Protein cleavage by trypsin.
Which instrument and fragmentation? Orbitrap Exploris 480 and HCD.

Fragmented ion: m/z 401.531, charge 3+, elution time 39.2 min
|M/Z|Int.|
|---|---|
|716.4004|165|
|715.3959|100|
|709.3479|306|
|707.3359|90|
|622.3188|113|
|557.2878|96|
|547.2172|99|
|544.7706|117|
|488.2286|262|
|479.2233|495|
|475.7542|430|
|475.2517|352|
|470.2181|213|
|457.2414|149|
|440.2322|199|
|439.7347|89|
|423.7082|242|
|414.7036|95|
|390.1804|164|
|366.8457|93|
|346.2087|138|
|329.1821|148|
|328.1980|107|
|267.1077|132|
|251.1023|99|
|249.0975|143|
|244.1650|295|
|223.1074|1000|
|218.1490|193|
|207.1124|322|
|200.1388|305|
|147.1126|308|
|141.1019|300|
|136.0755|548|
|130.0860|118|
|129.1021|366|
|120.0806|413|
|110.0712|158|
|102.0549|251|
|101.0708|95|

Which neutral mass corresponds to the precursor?
1201.571 Da [(m/z − 1.00728) × 3].

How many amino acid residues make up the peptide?
Its length is 10 residues.

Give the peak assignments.
y1 +K 147.1126, y2 +A 218.1490, y3 +Q 346.2087, y4 +E 475.2517, y5 +F 622.3188, y6 +S 709.3479, y7++ +H 423.7082, y8++ +E 488.2286, y9++ +L 544.7706, y1-H2O 129.1021, y1-NH3 130.0860, y3-H2O 328.1980, y4-H2O 457.2414, y7-H2O++ 414.7036, y8-H2O++ 479.2233, a2 200.1388, a3 329.1821, int(EH-H2O) 249.0975, int(EH) 267.1077, imm. Q 101.0708, imm. E 102.0549, imm. H 110.0712, imm. F 120.0806

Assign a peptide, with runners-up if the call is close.
NLEHSFEQAK (0.99)

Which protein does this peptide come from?
Cell division protein FtsA (ftsA, A0A139KTW5, Bacteroides intestinalis), residues 167 to 176.

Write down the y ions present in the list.
y1, y2, y3, y4, y5, y6, y7, y8 and y9.

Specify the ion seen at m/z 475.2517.
Assignment for m/z 475.2517: y4, i.e. the last 4 residues (EQAK), charge 1+.